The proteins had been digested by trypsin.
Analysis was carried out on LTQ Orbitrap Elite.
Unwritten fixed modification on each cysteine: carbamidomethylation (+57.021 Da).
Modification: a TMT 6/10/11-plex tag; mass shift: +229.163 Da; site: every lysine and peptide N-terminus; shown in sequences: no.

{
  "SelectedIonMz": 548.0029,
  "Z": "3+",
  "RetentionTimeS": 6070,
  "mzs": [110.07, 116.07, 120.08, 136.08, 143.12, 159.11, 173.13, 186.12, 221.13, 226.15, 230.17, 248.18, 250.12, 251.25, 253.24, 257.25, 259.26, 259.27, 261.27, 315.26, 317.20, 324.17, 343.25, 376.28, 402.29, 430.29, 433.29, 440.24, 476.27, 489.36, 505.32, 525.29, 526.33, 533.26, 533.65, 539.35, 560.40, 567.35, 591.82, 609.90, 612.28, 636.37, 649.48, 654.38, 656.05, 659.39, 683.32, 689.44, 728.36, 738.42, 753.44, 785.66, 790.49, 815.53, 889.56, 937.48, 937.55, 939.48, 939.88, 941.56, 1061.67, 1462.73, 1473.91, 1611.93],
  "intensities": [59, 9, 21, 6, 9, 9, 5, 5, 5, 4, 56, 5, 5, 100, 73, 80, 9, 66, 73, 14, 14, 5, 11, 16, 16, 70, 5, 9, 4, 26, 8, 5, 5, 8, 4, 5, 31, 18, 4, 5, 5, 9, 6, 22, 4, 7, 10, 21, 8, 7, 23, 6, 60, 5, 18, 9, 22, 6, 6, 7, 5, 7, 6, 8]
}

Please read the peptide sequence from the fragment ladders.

The precursor has m/z 548.0029 and charge 3+, which gives a neutral mass of 1640.987 Da.

Reading the y ions from the C-terminus, with water plus a proton (19.018) as the start:
y2 489.36: +470.34 = a mass that would fit K(+229.16) + L/I
y3 560.40: +71.04 = A
y4 689.44: +129.04 = E
y5 790.49: +101.05 = T
y6 889.56: +99.07 = V
Between the last y ion and the whole peptide (MH+): 752.43 = a gap, not read here

The b series is read from the N-terminus and starts from a proton (1.007):
b1 317.20: +316.19 = S with the terminal +229.16
b2 430.29: +113.09 = L/I
b3 567.35: +137.06 = H
b4 654.38: +87.03 = S

From b 654.38, y 889.56 and the neutral mass: 99.06 = V

What the steps support is SLHSVVTEA<gap 470.34>; they leave the rest open. Leu and Ile weigh the same, so both are written L.

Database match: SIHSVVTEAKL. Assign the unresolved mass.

K(+229.16)L weighs 470.342, for the gap of 470.34.
Whole peptide: calculated 1640.987 Da, measured 1640.987.

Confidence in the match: 99%
Ions assigned:
489.36 y2
560.40 y3
689.44 y4
790.49 y5
889.56 y6
317.20 b1
430.29 b2
567.35 b3
654.38 b4
636.37 b4-18
402.29 a2
539.35 a3
324.17 internal HSV
659.39 internal TEAK
110.07 H immonium
230.17 tag ion